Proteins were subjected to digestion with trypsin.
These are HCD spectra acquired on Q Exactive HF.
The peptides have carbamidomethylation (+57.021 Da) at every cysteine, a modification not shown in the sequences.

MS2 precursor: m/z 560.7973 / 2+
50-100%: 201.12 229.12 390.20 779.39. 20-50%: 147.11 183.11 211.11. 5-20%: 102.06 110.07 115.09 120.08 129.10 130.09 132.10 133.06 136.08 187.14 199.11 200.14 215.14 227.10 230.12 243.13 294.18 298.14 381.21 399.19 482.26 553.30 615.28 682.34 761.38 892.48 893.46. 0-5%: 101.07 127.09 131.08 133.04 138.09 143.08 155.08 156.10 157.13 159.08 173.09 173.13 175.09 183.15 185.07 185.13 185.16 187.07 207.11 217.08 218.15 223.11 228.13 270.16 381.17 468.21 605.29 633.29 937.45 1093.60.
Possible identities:
* EVLPEATSFK 0.99
Mods: none
Chemical formula: C51H81N11O17
Matched intensity: 71%
Backbone bonds with an ion: 8 of 9
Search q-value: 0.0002
Order not fixed by the main ion series: E1-V2
Ion assignments: {"201.12": "a2", "779.39": "y7", "390.20": "y7 2+", "229.12": "b2", "147.11": "y1", "211.11": "b2-H2O", "553.30": "y5", "129.10": "y1-H2O", "682.34": "y6", "227.10": "PE internal", "892.48": "y8", "199.11": "PE-CO internal", "130.09": "y1-NH3", "298.14": "PEA internal", "102.06": "a1", "482.26": "y4", "399.19": "PEAT internal", "120.08": "imm F", "761.38": "y7-H2O", "381.21": "y3", "294.18": "y2", "155.08": "AT-H2O internal", "173.09": "AT internal"}